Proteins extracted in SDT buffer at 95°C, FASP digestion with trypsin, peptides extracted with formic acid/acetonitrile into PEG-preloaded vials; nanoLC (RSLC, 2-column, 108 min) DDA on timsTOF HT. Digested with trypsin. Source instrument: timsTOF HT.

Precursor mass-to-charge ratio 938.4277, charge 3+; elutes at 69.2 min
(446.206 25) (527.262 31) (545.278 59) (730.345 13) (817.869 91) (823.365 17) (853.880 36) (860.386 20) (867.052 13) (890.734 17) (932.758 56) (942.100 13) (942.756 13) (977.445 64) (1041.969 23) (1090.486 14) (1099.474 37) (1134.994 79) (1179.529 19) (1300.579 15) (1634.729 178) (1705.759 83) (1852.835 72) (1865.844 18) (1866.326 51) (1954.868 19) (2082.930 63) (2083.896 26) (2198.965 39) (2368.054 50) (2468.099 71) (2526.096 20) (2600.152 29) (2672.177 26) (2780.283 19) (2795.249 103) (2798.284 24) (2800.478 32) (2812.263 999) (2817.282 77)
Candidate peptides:
- AAAMTVAN(deam)ETFAPEGGDMDIRPYDGGR	90%
Elemental formula: C118H181N33O43S2
Share of listed intensity explained: 31%
Bond coverage: 9 of 26
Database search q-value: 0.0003
From protein: Internal (Core) protein (A0A6M4B765)
Location: 613-639
Order not shown by the fragments: M4-T5, P13-R27
Explained peaks: 817.869 y15^2+; 1705.759 y16; 1134.994 y21^2+; 1852.835 y17; 977.445 y18^2+; 2082.930 y19; 545.278 b6; 932.758 p-17^3+; 2368.054 y22; 1099.474 y20^2+; 527.262 b6-18; 2600.152 y24; 446.206 b5; 1041.969 y19^2+; 860.386 b9; 1179.529 b12; 1300.579 y24^2+; 1090.486 b11-18